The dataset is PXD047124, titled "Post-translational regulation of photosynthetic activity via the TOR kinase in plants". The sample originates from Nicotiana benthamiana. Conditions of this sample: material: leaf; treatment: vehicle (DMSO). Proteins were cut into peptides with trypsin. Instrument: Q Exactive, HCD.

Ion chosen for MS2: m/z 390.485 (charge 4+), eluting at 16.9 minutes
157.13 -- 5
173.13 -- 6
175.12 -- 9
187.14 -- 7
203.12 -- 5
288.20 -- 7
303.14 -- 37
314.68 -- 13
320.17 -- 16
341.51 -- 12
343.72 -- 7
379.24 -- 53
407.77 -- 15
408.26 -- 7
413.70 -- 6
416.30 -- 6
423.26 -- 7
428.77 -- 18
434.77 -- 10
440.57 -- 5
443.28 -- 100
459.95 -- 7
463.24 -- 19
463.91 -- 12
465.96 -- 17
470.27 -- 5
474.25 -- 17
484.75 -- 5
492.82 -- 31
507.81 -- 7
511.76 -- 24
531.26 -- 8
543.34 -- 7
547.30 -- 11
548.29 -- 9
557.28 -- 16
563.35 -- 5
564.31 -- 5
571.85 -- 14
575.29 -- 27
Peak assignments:
- 416.30: y3 +IRK
- 407.77: y6(2+) +LRE
- 443.28: y7(2+) +A
- 492.82: y8(2+) +V
- 543.34: y9(2+) +T
- 571.85: y10(2+) +G
- 465.96: y12(3+) +RP
- 320.17: b2 +YR
- 474.25: b4 +PG
- 575.29: b5 +T
- 434.77: y7-NH3(2+)
- 303.14: b2-NH3
- 557.28: b5-H2O
- 547.30: a5
- 470.27: internal-ALRE
Candidate peptides:
1) YRPGTVALREIRK (0.99)
Modifications: none
Elemental formula: C69H119N23O18
Monoisotopic mass: 1557.9103 Da
Share of listed intensity explained: 55%
Cleavages seen: 8 of 12